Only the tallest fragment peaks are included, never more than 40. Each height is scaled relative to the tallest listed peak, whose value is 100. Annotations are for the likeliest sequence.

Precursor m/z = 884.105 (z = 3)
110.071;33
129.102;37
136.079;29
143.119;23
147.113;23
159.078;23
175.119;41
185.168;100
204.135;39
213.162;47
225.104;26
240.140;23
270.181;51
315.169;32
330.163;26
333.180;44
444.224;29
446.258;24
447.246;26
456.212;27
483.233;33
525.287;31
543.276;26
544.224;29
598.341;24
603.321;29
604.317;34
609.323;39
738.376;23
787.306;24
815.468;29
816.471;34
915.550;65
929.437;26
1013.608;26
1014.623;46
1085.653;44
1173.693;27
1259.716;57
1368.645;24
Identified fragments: 110.071 is immonium H | 129.102 is y1-H2O | 136.079 is immonium Y | 147.113 is y1 | 185.168 is a2 | 204.135 is y2 | 213.162 is b2 | 270.181 is b3 | 315.169 is y3-H2O | 333.180 is y3 | 446.258 is y4 | 609.323 is y5 | 738.376 is y6 | 1368.645 is y14
Match: VLGLNEDGFSHISTGGGASLEYLEGK, 90%
Modifications: none
Chemical formula: C116H180N30O41
Intensity explained: 40%
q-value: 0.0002
Protein match: Phosphoglycerate kinase (pgk, Q01655)
Location: 370-395
Taxon: Corynebacterium glutamicum
Precursor neutral mass: 2649.293 Da

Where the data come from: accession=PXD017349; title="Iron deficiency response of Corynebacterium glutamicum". The sample originates from Corynebacterium glutamicum ATCC 13032. Sample conditions: strain: ATCC 13032; genotype: wild type; material: cells; medium: glucose minimal medium; time: late exponential phase; treatment: regular iron; dose: 36 µM iron. Cleavage enzyme: trypsin. Recorded on TripleTOF 6600.